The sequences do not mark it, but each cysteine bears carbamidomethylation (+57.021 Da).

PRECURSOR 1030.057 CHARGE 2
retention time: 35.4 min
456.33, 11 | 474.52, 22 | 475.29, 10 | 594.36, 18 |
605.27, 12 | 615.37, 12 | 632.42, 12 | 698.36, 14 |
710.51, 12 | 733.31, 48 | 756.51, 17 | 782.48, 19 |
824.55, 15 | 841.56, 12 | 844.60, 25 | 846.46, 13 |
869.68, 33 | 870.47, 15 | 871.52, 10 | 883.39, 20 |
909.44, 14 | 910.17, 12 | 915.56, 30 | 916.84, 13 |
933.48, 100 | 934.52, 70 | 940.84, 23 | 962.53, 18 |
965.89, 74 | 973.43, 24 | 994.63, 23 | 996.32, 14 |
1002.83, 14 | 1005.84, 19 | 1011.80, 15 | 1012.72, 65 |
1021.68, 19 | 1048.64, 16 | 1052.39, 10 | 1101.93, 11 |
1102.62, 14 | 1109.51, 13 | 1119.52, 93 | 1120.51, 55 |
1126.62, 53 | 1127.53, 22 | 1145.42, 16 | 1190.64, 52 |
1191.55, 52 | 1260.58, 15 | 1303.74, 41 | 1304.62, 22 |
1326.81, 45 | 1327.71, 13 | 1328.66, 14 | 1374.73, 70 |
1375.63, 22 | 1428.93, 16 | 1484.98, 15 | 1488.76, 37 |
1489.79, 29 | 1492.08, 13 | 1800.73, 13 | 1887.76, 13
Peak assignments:
474.52,y_5
632.42,y_7
733.31,y_8
846.46,y_9
933.48,y_10
1048.64,y_11
1119.52,y_12
1190.64,y_13
1303.74,y_14
1374.73,y_15
1488.76,y_16
909.44,y_19^2
965.89,y_20^2
756.51,b_7
869.68,b_8
1011.80,b_10
1126.62,b_11
1326.81,b_13
1484.98,b_15
456.33,y_5-18
615.37,y_7-17
1102.62,y_12-17
994.63,b_10-17
1109.51,b_11-17
841.56,a_8
934.52,y_10 13C
1120.51,y_12 13C
1127.53,b_11 13C
1304.62,y_14 13C
1327.71,b_13 13C
1375.63,y_15 13C
1489.79,y_16 13C
Proposed peptide: KIAEENAIAADSITGTGKGGR [about even] / KIAEENALAADSITGTGKGGR [about even]
I/L variants: identical fragment masses.
Measured neutral mass: 2058.099 Da

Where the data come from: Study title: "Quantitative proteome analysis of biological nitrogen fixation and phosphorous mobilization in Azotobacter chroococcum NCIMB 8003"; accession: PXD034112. Conditions of this sample: organism: Azotobacter chroococcum; strain: NCIMB 8003; material: cells. Proteolytic enzyme: trypsin. For these measurements the instrument was Orbitrap Fusion and fragmentation was done by CID. Fragment tolerance: 0.5 m/z.